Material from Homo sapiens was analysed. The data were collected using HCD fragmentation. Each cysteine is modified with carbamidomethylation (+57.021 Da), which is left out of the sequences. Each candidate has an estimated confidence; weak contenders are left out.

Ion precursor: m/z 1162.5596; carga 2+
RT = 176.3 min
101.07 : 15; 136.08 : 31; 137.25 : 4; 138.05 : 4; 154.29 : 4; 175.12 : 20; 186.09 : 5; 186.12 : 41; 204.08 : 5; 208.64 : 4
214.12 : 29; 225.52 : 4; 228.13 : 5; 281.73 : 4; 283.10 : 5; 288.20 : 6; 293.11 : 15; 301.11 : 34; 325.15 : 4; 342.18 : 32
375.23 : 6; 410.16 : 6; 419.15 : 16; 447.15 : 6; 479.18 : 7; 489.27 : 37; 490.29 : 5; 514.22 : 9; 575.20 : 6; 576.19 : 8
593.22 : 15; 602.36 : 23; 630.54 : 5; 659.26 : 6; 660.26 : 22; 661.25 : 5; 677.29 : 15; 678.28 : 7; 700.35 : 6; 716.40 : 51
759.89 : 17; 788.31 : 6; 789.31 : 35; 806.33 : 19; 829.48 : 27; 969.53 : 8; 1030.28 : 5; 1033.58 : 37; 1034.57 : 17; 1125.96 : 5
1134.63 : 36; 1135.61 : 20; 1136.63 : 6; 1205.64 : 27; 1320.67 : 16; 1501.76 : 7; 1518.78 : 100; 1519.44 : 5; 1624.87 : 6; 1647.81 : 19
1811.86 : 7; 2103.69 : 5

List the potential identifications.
{"NVQGDYEPTDATGFININSLR": 0.99}

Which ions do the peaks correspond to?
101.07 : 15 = imm(Q); 136.08 : 31 = imm(Y); 137.25 : 4 = n/a; 138.05 : 4 = n/a; 154.29 : 4 = n/a; 175.12 : 20 = y1+; 186.09 : 5 = int(QG); 186.12 : 41 = a2+; 204.08 : 5 = n/a; 208.64 : 4 = n/a
214.12 : 29 = b2+; 225.52 : 4 = n/a; 228.13 : 5 = int(VQ); 281.73 : 4 = n/a; 283.10 : 5 = n/a; 288.20 : 6 = y2+; 293.11 : 15 = int(YE); 301.11 : 34 = int(QGD); 325.15 : 4 = b3-NH3+; 342.18 : 32 = b3+
375.23 : 6 = y3+; 410.16 : 6 = n/a; 419.15 : 16 = n/a; 447.15 : 6 = n/a; 479.18 : 7 = n/a; 489.27 : 37 = y4+; 490.29 : 5 = n/a; 514.22 : 9 = b5+; 575.20 : 6 = n/a; 576.19 : 8 = n/a
593.22 : 15 = n/a; 602.36 : 23 = y5+; 630.54 : 5 = n/a; 659.26 : 6 = n/a; 660.26 : 22 = b6-NH3+; 661.25 : 5 = n/a; 677.29 : 15 = b6+; 678.28 : 7 = n/a; 700.35 : 6 = n/a; 716.40 : 51 = y6+
759.89 : 17 = y14++; 788.31 : 6 = b7-H2O+; 789.31 : 35 = b7-NH3+; 806.33 : 19 = b7+; 829.48 : 27 = y7+; 969.53 : 8 = n/a; 1030.28 : 5 = n/a; 1033.58 : 37 = y9+; 1034.57 : 17 = n/a; 1125.96 : 5 = n/a
1134.63 : 36 = y10+; 1135.61 : 20 = n/a; 1136.63 : 6 = n/a; 1205.64 : 27 = y11+; 1320.67 : 16 = y12+; 1501.76 : 7 = y14-NH3+; 1518.78 : 100 = y14+; 1519.44 : 5 = n/a; 1624.87 : 6 = n/a; 1647.81 : 19 = y15+
1811.86 : 7 = n/a; 2103.69 : 5 = n/a